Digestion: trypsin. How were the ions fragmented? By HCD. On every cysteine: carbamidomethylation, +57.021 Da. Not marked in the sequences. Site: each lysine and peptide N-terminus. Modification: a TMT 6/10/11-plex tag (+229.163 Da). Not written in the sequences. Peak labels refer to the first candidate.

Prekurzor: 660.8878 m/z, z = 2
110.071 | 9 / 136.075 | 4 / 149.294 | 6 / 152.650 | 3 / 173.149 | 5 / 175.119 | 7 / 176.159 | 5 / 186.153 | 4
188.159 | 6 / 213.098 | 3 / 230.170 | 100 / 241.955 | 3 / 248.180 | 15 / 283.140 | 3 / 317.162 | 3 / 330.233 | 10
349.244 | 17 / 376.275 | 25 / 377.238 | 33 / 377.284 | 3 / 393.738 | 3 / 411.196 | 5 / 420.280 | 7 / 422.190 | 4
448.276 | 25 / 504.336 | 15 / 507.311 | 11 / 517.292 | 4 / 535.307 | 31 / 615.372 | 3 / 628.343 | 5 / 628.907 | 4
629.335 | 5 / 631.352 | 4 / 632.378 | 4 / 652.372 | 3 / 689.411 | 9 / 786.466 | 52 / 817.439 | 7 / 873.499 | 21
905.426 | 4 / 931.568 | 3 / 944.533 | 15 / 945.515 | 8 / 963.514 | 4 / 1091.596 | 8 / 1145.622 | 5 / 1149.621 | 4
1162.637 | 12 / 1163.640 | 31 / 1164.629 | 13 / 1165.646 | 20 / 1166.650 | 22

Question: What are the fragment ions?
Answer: y1 +K = 376.275 | y2 +Q = 504.336 | y4 +GQ = 689.411 | y5 +P = 786.466 | y5²⁺ = 393.738 | y6 +S = 873.499 | y7 +A = 944.533 | b1 +F = 377.238 | b2 +A = 448.276 | b3 +S = 535.307 | b6 +PGQ = 817.439 | y3-NH3 = 615.372 | b3-H2O = 517.292 | a1 = 349.244 | a2 = 420.280 | a3 = 507.311 | precursor-NH3²⁺ = 652.372 | int PGQ = 283.140 | int PGQQ = 411.196 | intact tag = 230.170

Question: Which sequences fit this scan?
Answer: FASPGQQK (prob. 0.99)

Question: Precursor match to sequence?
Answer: The error is +0.5 ppm, given a calculated m/z of 660.8874.